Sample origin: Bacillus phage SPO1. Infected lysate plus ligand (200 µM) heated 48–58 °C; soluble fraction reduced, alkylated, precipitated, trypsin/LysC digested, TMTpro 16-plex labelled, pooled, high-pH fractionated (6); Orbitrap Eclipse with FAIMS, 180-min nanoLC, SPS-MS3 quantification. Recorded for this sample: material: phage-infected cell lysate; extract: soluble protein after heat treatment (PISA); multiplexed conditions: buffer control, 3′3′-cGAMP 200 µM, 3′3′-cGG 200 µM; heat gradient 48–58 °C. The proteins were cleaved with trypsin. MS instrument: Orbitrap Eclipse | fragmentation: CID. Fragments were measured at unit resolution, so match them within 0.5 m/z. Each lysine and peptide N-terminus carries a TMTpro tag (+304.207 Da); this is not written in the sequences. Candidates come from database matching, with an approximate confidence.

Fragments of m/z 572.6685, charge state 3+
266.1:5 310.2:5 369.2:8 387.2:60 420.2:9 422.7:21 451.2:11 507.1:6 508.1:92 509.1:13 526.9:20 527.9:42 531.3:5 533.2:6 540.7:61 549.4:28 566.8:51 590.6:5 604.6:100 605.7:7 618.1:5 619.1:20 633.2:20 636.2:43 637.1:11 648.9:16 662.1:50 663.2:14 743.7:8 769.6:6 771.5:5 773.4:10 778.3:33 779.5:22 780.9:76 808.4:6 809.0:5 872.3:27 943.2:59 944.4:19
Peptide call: DIEPIAHQGK
Confidence: near certain, 99%
Close rivals: none found
Precursor error: -1.5 ppm | Intensity explained: 75% | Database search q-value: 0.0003 | Order not fixed by the main ion series: P4-I5
Assigned peaks: y4 2+ at 387.2, b1 at 420.2, y5 2+ at 422.7, y1 at 451.2, y2 at 508.1, y2 M+1 at 509.1, y7 2+ at 527.9, b2 at 533.2, b7 2+ at 540.7, p-H2O 3+ at 566.8, b8 2+ at 604.6, y3-NH3 at 619.1, b9 2+ at 633.2, y3 at 636.2, y3 M+1 at 637.1, y9 2+ at 648.9, b3 at 662.1, b3 M+1 at 663.2, y4 at 773.4, b5 at 872.3, b6 at 943.2, b6 M+1 at 944.4